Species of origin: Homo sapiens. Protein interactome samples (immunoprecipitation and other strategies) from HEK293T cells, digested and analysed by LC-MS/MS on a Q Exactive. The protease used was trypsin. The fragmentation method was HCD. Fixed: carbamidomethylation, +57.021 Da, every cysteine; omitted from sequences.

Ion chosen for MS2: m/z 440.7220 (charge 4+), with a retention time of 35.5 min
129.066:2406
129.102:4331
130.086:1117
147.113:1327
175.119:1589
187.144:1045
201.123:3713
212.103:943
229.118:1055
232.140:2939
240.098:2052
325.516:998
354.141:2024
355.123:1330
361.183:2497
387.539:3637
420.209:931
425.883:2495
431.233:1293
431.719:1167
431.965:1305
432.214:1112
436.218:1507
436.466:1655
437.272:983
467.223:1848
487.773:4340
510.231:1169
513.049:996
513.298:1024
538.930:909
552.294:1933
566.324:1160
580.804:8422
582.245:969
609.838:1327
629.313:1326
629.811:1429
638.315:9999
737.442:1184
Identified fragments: 175.119 y1; 232.140 y2; 361.183 y3; 431.233 y7 2+; 487.773 y8 2+; 325.516 y8 3+; 552.294 y9 2+; 580.804 y10 2+; 387.539 y10 3+; 638.315 y11 2+; 425.883 y11 3+; 629.313 y11-H2O 2+; 629.811 y11-NH3 2+; 240.098 b2-NH3; 354.141 b3-H2O; 355.123 b3-NH3; 436.218 prec-H2O 4+; 436.466 prec-NH3 4+; 201.123 internal DL-CO; 229.118 internal DL
Ranked matches:
1) QQDLDGELRSEKEGR (99%)
Modified residues: none
Precursor mass error: +5.2 ppm
Stretches of unproven order: Q1-L4, R9-K12